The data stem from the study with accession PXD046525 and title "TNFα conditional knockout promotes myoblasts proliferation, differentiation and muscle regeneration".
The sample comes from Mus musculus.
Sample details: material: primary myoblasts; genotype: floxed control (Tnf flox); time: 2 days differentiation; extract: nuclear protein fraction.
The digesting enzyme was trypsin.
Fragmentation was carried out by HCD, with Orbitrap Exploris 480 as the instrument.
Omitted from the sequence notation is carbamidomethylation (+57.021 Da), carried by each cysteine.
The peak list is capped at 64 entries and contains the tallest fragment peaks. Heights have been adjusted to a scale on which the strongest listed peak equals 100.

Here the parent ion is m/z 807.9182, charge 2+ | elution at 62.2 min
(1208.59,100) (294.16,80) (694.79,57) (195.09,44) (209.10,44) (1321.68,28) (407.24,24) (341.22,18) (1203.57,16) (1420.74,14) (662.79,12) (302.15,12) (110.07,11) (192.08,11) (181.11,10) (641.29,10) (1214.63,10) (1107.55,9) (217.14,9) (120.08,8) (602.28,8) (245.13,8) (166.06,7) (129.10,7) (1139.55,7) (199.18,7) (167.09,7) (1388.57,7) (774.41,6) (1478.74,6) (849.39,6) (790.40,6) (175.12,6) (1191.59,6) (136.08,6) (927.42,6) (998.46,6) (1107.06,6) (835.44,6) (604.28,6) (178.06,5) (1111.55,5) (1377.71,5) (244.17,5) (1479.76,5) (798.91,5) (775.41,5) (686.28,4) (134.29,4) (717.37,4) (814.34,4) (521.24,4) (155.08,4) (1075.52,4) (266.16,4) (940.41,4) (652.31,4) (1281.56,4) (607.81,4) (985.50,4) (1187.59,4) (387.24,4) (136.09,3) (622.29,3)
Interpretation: GHVLPLALQMYGCR
Estimated confidence: very strong
Also possible: -
Mods: only the fixed ones
Formula: C71H115N21O18S2
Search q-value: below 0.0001
Protein: Pumilio homolog 2 (Pum2, Q80U58)
Residues: 801-814
Organism: Mus musculus
Fragment matches:
m/z 175.12: y1
m/z 686.28: y5
m/z 814.34: y6
m/z 927.42: y7
m/z 998.46: y8
m/z 1111.55: y9
m/z 1208.59: y10
m/z 1321.68: y11
m/z 1420.74: y12
m/z 195.09: b2
m/z 294.16: b3
m/z 407.24: b4
m/z 167.09: a2
m/z 266.16: a3
m/z 798.91: parent-H2O^2+
m/z 110.07: Imm-H
m/z 136.08: Imm-Y